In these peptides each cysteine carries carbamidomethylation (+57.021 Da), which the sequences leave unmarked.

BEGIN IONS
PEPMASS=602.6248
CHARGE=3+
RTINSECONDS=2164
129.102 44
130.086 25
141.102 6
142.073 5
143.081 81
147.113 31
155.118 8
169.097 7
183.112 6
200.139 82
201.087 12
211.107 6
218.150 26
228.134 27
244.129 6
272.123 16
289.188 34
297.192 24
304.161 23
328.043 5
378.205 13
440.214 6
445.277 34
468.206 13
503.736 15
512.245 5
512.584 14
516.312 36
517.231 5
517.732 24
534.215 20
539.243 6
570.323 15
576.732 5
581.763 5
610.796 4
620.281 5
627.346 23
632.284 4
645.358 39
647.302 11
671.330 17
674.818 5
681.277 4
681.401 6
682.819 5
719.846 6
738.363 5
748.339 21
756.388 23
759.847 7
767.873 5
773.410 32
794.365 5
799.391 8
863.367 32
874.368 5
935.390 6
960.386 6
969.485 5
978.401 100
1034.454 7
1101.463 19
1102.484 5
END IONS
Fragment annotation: 129.102 (y1-H2O+) | 130.086 (y1-NH3+) | 141.102 (internal PA-CO) | 143.081 (b2+) | 147.113 (y1+) | 169.097 (internal PA) | 200.139 (y2-H2O+) | 201.087 (internal AE) | 218.150 (y2+) | 228.134 (internal VQ) | 244.129 (a3+) | 272.123 (b3+) | 289.188 (y3+) | 297.192 (internal PAK) | 378.205 (y8-H2O++) | 440.214 (b5+) | 445.277 (y5+) | 516.312 (y6+) | 517.231 (b10++) | 627.346 (y7-H2O+) | 645.358 (y7+) | 674.818 (y13-H2O++) | 681.401 (b7+) | 756.388 (y8-NH3+) | 767.873 (y15++) | 773.410 (y8+)
Match: AAEPAKIEAVQEAGVAAK, carrying an iron(III) ion in place of three protons (+52.911 Da) at an undetermined site, 0.90
Protein match: Uncharacterized protein (A0A7M7IMA8); Location: 329-346; Taxon: Nasonia vitripennis

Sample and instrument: Sample species: Nasonia vitripennis. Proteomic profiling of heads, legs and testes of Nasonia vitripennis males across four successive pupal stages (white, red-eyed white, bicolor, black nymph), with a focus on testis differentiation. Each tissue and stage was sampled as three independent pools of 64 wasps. Proteolysis was carried out with trypsin. The instrument used was Q Exactive HF.